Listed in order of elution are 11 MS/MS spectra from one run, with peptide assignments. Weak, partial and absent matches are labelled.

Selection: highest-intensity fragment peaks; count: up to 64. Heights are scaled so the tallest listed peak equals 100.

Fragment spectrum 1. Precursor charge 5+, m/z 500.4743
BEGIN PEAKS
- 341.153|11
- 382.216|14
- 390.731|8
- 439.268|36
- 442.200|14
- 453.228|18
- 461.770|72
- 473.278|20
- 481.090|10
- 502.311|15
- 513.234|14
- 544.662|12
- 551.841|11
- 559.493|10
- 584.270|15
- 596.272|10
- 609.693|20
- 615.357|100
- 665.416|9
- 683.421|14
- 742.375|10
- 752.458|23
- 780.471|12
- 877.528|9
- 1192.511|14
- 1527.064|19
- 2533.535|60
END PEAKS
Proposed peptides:
* DSPAAAAAPDGATATKPKPPPIGP[+15.9949]KR [very weak, 35%]
Annotation:
ion	m/z
y8(2+)	439.268
b5	442.200
y4	473.278
b6	513.234
y16(3+)	544.662
y10(2+)	551.841
b7	584.270
y18(3+)	615.357
y6	683.421
y14(2+)	752.458
y7	780.471
y8	877.528

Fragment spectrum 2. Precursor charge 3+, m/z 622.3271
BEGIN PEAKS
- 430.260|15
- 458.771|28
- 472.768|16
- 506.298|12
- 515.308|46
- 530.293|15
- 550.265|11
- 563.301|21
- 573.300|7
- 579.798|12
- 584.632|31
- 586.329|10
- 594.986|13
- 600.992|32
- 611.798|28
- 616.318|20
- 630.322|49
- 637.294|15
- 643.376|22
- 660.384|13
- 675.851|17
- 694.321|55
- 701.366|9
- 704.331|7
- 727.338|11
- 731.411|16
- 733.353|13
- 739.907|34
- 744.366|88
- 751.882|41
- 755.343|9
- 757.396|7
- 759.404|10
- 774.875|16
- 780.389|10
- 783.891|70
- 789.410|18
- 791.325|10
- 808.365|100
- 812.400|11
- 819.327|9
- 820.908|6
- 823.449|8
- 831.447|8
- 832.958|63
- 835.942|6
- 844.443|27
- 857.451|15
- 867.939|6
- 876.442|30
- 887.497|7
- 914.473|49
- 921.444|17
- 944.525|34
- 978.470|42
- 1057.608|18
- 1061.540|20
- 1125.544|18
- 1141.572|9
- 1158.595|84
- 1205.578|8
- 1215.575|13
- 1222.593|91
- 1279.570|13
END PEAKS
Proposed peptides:
* IK[+57.0215]TDKPFGINGSM[+15.9949]DLR [moderate, 70%]
Annotation:
ion	m/z
b8(2+)	472.768
int(K[+57.0215]TDK)	530.293
y4	550.265
y5-CH4SO	573.300
y11-CH4SO(2+)	579.798
y15(3+)	584.632
b10(2+)	586.329
precursor-CH4SO(3+)	600.992
y11(2+)	611.798
precursor-H2O(3+)	616.318
y6-CH4SO	630.322
y5	637.294
b5	643.376
y12(2+)	675.851
y6	694.321
y13-CH4SO(2+)	701.366
y13(2+)	733.353
y7-CH4SO	744.366
y14-CH4SO(2+)	751.882
y14-H2O(2+)	774.875
b14-H2O(2+)	780.389
y14(2+)	783.891
y7-NH3	791.325
y7	808.365
y15-CH4SO(2+)	844.443
y8-CH4SO	857.451
y15-NH3(2+)	867.939
y15(2+)	876.442
b7	887.497
y9-CH4SO	914.473
y8	921.444
b8	944.525
y9	978.470
b9	1057.608
y10-CH4SO	1061.540
y10	1125.544
y11-CH4SO	1158.595
y11-NH3	1205.578
y11	1222.593

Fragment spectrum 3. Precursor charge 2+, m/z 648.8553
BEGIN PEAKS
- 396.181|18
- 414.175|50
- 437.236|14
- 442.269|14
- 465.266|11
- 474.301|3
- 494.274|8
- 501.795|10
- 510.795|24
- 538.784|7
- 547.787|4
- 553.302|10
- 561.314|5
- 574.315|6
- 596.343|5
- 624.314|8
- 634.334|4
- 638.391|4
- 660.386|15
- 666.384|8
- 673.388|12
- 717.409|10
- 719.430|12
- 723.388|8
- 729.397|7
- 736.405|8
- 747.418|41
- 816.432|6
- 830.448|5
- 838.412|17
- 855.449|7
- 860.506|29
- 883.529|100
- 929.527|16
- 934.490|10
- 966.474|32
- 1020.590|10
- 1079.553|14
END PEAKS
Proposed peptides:
* M[+31.9898]IHPIVDQLAK [moderate, 80%]
Annotation:
ion	m/z
b3	414.175
y8(2+)	442.269
y9-H2O(2+)	501.795
y9(2+)	510.795
int(PIVDQ)	553.302
y5	574.315
b5	624.314
int(PIVDQL)	666.384
y6	673.388
b6	723.388
b7	838.412
y8	883.529
b8	966.474
y9	1020.590
b9	1079.553

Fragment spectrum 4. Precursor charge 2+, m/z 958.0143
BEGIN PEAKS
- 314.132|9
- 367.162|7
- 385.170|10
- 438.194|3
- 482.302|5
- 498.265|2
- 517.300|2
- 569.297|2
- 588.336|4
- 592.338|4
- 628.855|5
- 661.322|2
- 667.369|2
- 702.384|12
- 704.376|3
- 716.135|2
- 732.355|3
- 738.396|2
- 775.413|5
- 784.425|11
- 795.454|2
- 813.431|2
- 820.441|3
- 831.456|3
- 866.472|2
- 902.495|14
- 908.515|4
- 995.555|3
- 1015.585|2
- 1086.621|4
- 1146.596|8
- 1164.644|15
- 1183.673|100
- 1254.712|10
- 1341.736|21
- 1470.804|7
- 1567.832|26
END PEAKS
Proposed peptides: no reliable match

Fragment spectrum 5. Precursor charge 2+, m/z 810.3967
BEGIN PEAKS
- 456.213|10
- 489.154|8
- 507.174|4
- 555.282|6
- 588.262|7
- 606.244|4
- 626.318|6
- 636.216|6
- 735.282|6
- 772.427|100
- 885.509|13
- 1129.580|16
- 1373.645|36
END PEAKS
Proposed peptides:
* VFDEDEIPSGVDVAK [strong, 90%]
Modified residues: none
Molecular formula: C71H110N16O27
Intensity explained: 88%
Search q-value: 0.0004
Order taken from the database: V1-F2, D3-E4, P8-K15
Annotation:
ion	m/z
int(PSGVD)	456.213
int(FDED)	507.174
int(PSGVDV)	555.282
b5	606.244
b6	735.282
y8	772.427
y9	885.509
y11	1129.580
y13	1373.645

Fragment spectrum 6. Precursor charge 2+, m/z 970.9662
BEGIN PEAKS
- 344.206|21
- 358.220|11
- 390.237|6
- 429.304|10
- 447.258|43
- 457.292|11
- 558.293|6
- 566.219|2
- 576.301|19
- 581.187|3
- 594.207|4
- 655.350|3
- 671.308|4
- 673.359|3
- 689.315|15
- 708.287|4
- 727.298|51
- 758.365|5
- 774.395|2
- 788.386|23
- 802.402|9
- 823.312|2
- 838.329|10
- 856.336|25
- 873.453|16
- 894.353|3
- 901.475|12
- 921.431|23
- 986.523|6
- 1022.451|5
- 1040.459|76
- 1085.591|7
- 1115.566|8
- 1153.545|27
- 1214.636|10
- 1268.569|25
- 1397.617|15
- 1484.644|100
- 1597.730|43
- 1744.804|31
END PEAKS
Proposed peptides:
* VPFISEDIALEC[+47.9847]EGKDK [strong, 90%]
Modified residues: trioxidation on C12
Molecular formula: C83H133N19O32S
Intensity explained: 83%
Order taken from the database: A9-L10, K15-K17
Annotation:
ion	m/z
y3	390.237
y4	447.258
y5-H2O	558.293
y5	576.301
b6-H2O	655.350
b6	673.359
int(PFISED)	689.315
y6	727.298
b7	788.386
y7-H2O	838.329
y7	856.336
b8	901.475
y16(2+)	921.431
y9-H2O	1022.451
y9	1040.459
b10	1085.591
y10	1153.545
b11	1214.636
y11	1268.569
y12	1397.617
y13	1484.644
y14	1597.730
y15	1744.804

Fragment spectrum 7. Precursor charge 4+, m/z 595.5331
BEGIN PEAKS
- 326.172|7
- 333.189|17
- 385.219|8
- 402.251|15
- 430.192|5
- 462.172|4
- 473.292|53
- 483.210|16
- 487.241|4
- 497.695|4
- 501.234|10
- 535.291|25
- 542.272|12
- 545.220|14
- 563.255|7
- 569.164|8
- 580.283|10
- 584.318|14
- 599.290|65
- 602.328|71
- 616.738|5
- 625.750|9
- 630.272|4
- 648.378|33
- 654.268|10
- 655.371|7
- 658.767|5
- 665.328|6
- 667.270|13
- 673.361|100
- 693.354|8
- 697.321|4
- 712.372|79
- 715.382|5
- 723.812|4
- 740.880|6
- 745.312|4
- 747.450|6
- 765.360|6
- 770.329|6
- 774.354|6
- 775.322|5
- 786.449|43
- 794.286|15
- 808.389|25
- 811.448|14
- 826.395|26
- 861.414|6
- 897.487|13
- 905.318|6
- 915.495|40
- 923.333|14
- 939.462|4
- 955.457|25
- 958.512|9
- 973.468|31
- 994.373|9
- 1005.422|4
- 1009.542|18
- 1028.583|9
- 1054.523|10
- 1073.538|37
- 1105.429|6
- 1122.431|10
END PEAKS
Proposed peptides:
* NSDIDPQEAQQTLEIAEANLR plus an aluminium ion in place of three protons (+23.958 Da), site not determined [strong, 90%]
Annotation:
ion	m/z
int(IDP)	326.172
y3-NH3	385.219
y3	402.251
b4	430.192
y4	473.292
b5	545.220
y5-H2O	584.318
y5	602.328
y6	673.361
b7	770.329
y7	786.449
y8-H2O	897.487
b8-H2O	905.318
y8	915.495
b8	923.333
b9	994.373
y9	1028.583
b10	1122.431

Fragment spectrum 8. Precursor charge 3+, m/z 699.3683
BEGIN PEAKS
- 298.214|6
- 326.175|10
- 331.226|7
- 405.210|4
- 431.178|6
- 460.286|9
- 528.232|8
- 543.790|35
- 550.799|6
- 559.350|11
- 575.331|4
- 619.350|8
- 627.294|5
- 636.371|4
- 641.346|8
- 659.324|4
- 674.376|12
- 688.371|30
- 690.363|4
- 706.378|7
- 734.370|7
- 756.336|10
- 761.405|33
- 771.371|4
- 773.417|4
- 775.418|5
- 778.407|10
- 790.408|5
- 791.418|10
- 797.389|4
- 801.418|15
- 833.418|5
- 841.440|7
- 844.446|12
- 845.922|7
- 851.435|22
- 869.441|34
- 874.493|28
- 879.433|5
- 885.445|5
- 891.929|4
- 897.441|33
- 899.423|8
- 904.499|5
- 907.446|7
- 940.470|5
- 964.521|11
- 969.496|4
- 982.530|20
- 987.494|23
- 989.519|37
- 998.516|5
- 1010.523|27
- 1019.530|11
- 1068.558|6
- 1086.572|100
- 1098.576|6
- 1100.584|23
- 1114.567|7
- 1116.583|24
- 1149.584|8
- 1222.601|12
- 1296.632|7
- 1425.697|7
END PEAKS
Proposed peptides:
* KFETLS[+27.9949]YLPDLSDVELAK [very weak, 30%]
Annotation:
ion	m/z
int(LPD)	326.175
b3	405.210
int(DLSD)	431.178
int(PDLSD)	528.232
y10(2+)	543.790
y5	559.350
b5	619.350
y6	674.376
a6	706.378
b6	734.370
y7	761.405
a7	869.441
y8	874.493
b7-H2O	879.433
b7	897.441
a8	982.530
y9	989.519
b8	1010.523
y10-H2O	1068.558
y10	1086.572
b10	1222.601

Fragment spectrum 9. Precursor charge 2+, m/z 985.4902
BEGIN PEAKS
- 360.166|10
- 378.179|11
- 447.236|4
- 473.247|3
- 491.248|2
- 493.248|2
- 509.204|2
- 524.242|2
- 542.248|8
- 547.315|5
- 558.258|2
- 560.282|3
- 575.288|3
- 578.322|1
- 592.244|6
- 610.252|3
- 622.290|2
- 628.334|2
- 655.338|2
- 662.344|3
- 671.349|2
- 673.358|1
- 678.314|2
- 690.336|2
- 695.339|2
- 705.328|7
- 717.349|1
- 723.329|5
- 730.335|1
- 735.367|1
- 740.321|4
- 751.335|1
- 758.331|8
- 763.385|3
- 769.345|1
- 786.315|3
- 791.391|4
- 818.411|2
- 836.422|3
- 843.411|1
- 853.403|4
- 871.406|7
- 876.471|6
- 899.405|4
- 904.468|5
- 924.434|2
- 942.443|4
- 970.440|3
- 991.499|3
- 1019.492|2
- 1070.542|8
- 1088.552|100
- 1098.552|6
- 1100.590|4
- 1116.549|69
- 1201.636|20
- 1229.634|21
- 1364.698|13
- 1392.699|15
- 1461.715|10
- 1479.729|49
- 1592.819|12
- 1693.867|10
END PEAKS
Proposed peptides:
* FETLS[+27.9949]YLPDLTDSELAK [moderate, 70%]
* FETLSYLPDLT[+27.9949]DSELAK [very weak, 5%]
Positional isomers that this scan does not fully resolve.
Annotation for the first candidate:
ion	m/z
b4-H2O	473.247
b4	491.248
int(PDLTD)	542.248
y5	547.315
y6	662.344
b6-H2O	751.335
y7	763.385
b6	769.345
y8	876.471
y9	991.499
y10-H2O	1070.542
y10	1088.552
y11	1201.636
y12	1364.698
y13-H2O	1461.715
y13	1479.729
y14	1592.819
y15	1693.867

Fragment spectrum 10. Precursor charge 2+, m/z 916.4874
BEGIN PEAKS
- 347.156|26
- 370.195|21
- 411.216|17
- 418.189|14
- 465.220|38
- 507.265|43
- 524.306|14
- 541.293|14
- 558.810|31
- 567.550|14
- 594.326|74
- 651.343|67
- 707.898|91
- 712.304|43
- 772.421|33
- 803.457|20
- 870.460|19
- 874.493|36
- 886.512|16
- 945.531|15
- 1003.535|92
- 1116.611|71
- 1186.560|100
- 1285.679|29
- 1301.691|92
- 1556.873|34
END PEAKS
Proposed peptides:
* FVW[+31.9898]KPLAEIANLAAQE [strong, 85%]
Modified residues: dioxidation on W3
Molecular formula: C85H130N20O25
Intensity explained: 66%
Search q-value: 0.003
Order taken from the database: F1-W3, K4-L6, Q15-E16
Annotation:
ion	m/z
y3	347.156
y4	418.189
b3	465.220
int(PLAEI)	524.306
b9(2+)	558.810
b10(2+)	594.326
b11(2+)	651.343
b12(2+)	707.898
b6	803.457
b7	874.493
b8	1003.535
b9	1116.611
b11	1301.691
b14	1556.873

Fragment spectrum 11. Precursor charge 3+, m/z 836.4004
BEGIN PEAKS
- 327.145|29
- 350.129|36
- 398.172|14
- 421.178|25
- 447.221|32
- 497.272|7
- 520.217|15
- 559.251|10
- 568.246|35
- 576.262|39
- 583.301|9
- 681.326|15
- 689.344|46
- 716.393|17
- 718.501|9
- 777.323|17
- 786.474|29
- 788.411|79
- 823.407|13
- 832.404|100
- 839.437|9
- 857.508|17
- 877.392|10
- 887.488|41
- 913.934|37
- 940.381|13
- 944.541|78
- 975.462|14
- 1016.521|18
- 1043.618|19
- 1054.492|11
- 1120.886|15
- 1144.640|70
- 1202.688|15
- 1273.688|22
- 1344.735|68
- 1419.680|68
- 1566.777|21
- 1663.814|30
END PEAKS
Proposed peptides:
* DAYAFLYPFGW[+31.9898]QEVVIEGQDK [strong, 85%]
Modified residues: dioxidation on W11
Molecular formula: C118H163N25O36
Intensity explained: 56%
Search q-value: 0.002
Order taken from the database: D1-Y3, P8-F9, G10-Q12, G18-K21
Annotation:
ion	m/z
b3	350.129
b4	421.178
y4	447.221
int(PFGW[+31.9898])	520.217
b5	568.246
y5	576.262
b6	681.326
y6	689.344
int(PFGW[+31.9898]QE)	777.323
y7	788.411
y14-H2O(2+)	823.407
y14(2+)	832.404
y8	887.488
y15(2+)	913.934
y9	1016.521
y12	1419.680
y14	1663.814

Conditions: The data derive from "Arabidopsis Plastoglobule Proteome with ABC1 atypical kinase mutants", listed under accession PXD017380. The sample comes from Arabidopsis thaliana. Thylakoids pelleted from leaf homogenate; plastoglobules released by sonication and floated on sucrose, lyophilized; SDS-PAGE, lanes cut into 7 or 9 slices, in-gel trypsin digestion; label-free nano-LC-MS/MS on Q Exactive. Sample details: strain: Col-0; time: 2.5 weeks growth; medium: soil, 16 hour photoperiod. The peptides result from digestion with trypsin. Analysis was carried out on Q Exactive.